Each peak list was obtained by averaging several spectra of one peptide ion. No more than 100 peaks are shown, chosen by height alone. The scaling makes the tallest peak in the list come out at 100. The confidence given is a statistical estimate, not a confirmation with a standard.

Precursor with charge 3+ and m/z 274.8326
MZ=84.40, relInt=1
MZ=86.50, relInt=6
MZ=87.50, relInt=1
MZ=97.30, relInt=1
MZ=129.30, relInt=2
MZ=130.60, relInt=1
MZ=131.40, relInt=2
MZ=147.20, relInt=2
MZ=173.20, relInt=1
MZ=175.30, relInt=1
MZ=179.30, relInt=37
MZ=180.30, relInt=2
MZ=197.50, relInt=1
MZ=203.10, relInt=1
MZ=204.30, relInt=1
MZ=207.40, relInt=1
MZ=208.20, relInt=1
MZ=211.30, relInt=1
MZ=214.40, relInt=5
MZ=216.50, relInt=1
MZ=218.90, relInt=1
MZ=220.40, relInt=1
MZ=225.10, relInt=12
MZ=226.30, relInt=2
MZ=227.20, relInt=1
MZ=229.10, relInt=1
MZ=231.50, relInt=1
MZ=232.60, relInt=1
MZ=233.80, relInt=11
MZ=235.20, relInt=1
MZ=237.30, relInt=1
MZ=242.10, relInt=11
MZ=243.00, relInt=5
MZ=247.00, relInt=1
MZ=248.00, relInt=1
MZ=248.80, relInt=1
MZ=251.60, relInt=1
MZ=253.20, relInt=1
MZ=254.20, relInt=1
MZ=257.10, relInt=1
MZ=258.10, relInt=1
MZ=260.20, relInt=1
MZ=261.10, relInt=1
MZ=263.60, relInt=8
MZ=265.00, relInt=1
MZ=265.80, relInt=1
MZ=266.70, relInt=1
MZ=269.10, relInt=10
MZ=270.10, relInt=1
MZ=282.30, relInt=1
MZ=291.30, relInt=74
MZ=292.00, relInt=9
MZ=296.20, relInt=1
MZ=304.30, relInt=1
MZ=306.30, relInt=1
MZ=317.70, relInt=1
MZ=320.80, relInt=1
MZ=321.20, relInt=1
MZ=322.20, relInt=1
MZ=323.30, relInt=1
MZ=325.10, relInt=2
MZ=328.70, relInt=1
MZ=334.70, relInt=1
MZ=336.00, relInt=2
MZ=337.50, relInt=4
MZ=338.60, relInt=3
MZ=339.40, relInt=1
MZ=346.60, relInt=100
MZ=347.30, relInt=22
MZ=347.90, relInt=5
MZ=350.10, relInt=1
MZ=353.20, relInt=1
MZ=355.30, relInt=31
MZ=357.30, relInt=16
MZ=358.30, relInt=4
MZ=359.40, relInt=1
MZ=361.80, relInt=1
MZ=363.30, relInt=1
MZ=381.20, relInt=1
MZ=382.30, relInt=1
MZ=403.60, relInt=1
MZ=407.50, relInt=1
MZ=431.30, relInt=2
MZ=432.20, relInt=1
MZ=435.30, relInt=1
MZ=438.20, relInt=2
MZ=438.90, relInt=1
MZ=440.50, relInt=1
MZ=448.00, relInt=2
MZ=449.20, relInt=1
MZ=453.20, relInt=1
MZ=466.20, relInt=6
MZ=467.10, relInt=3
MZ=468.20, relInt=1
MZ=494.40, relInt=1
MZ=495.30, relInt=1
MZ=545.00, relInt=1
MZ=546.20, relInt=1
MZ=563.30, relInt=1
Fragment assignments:
291.30	y_5++
179.30	y_3++
355.30	y_6++
357.30	y_3
233.80	b_4++
242.10	b_2
269.10	parent-H2O+++
466.20	b_4
358.30	y_3 isotope
147.20	y_1
What it could be:
#1 LQSHPLK (0.99)
Chemical formula: C37H63N11O10
Theoretical neutral mass: 821.4759 Da
Organism: Escherichia coli
Order not shown by the fragments: S3-H4, P5-L6

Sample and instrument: Sample species: Escherichia coli. Dissociation method: CID. Expect fragment mass errors of up to 0.5 m/z.